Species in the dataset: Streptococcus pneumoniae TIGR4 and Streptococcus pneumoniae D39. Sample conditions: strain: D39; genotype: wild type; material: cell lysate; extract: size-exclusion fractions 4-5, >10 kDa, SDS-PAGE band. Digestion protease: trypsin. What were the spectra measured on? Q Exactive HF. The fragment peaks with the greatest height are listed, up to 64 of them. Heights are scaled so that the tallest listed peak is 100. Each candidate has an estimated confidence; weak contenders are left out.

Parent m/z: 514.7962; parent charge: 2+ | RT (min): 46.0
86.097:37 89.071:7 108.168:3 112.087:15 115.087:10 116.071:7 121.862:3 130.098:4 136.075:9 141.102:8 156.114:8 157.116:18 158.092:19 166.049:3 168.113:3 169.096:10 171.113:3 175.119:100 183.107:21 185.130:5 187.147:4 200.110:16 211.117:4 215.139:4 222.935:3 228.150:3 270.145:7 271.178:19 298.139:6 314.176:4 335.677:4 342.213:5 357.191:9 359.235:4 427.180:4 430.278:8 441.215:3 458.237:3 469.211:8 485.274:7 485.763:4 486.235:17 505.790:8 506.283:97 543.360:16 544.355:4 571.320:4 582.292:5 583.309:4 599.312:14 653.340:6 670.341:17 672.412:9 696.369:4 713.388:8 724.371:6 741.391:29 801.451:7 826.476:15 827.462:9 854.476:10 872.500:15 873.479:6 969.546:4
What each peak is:
- y1, 175.119
- y3, 359.235
- y4, 430.278
- y5, 543.360
- y6, 672.412
- y7, 801.451
- y8, 872.500
- b2, 228.150
- b3, 357.191
- b4, 486.235
- b5, 599.312
- b6, 670.341
- b6++, 335.677
- b7, 741.391
- b8, 854.476
- y1-NH3, 158.092
- y2-NH3, 271.178
- y3-NH3, 342.213
- b2-NH3, 211.117
- b4-NH3, 469.211
- b5-NH3, 582.292
- b7-NH3, 724.371
- a4, 458.237
- a5, 571.320
- a8, 826.476
- parent-H2O++, 505.790
- parent-NH3++, 506.283
- int(IA), 185.130
- imm. L/I, 86.097
- imm. R-NH3, 112.087
Likeliest peptide: RAEEIAALR, high
PTMs: none; Mass error: +0.4 ppm; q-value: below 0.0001; Source protein: Small ribosomal subunit protein uS5 (rpsE, Q04ML9); Location: 148-156; Taxon: Streptococcus pneumoniae; Neutral mass: 1027.578 Da; Order not shown by the fragments: none